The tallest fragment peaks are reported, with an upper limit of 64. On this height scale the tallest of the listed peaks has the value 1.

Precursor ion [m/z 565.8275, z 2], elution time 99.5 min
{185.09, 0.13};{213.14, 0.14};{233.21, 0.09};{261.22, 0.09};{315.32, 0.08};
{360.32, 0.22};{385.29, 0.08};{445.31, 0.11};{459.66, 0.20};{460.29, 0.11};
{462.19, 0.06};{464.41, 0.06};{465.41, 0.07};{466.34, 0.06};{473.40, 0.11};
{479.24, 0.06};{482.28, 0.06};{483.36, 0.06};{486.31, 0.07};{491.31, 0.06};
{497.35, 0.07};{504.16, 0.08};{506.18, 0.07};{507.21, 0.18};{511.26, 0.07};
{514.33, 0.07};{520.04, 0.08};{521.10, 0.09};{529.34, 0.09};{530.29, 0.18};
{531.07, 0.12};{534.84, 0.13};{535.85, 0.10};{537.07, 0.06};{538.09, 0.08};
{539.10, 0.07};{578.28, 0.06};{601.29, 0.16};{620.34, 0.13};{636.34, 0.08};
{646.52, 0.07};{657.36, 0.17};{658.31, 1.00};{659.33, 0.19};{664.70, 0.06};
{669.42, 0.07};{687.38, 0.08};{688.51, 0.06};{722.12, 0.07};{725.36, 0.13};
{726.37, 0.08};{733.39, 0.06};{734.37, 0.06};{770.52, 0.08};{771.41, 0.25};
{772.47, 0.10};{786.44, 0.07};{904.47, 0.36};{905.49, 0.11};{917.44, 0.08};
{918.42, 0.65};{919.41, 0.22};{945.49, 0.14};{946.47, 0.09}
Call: LVFIGDTLSR[Label:13C(6)15N(4)] (prob. 99%)
Modifications: a heavy SILAC label on R10; Chemical formula: C45[13C]6H85N9[15N]4O15; Bond coverage: 6 of 9; Source protein: Breast cancer anti-estrogen resistance protein 1 (BCAR1, P56945); Organism: Homo sapiens; Measured neutral mass: 1129.640 Da; Residues the ladder does not order: L1-V2, L8-R10
Peak identities: 185.09 (y1 or a2), 213.14 (b2), 360.32 (b3), 385.29 (y3), 445.31 (a4), 459.66 (y8++), 473.40 (b4), 486.31 (y4), 530.29 (b5), 601.29 (y5), 658.31 (y6), 659.33 (y6 isotope), 771.41 (y7), 772.47 (y7 isotope), 918.42 (y8), 919.41 (y8 isotope)

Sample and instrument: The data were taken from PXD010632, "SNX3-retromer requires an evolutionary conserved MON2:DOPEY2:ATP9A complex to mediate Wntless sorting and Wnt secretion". Source species: Homo sapiens. Conditions of this sample: strain: RPE-1; material: cell lysate; extract: GFP nanotrap immunoprecipitation; silac channels: GFP (light), GFP-SNX3 (medium), GFP-SNX12 (heavy). The peptides come from proteins digested with trypsin. Acquisition details: instrument LTQ Orbitrap Velos, fragmentation CID. Expect fragment mass errors of up to 0.5 m/z.